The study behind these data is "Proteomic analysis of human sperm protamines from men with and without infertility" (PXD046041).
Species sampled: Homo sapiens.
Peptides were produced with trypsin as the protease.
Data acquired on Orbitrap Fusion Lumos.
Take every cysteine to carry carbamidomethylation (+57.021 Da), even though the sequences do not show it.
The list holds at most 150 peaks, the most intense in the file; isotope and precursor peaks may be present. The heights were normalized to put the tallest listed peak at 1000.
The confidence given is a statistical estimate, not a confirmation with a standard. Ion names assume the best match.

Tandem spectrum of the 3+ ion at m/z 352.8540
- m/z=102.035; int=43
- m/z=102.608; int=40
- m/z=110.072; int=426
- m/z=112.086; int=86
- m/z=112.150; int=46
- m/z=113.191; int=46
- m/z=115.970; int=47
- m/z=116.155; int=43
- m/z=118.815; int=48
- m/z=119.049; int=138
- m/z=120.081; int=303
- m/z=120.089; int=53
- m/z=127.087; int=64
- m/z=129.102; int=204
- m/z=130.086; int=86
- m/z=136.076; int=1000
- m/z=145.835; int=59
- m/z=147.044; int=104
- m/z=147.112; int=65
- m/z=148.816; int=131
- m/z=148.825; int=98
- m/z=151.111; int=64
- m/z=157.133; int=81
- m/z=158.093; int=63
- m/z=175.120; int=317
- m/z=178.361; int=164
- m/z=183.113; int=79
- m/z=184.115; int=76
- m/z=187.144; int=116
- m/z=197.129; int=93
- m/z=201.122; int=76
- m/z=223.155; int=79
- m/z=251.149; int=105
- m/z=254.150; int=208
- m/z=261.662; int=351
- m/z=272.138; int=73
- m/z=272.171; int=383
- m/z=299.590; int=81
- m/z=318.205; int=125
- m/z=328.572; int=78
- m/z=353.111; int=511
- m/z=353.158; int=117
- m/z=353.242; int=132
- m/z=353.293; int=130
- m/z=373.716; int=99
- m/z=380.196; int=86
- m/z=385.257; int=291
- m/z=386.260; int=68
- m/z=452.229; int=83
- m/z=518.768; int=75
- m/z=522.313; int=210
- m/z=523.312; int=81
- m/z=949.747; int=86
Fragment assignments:
| m/z | ion |
|---|---|
| 175.120 | y1 +R |
| 272.171 | y2 +P |
| 385.257 | y3 +L |
| 522.313 | y4 +H |
| 261.662 | y4²⁺ |
| 318.205 | y5²⁺ +I |
| 158.093 | y1-NH3 |
| 373.716 | y6-H2O²⁺ |
| 223.155 | internal IH-CO |
| 251.149 | internal IH |
| 380.196 | internal EIH |
| 110.072 | Imm-H |
| 112.086 | Imm-R-NH3 |
| 136.076 | Imm-Y |
| 386.260 | y3 13C |
| 523.312 | y4 13C |
Possible peptides:
1. YEEIHLPR (secure, 99%)
Modifications: none | Elemental formula: C48H73N13O14 | Calculated mass: 1055.5400 Da | Mass error: +0.2 ppm | Bond coverage: 5 of 7 | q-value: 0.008 | Source protein: Sperm-associated microtubule inner protein 10 (SPMIP10, Q6ZNM6) | Protein's organism: Homo sapiens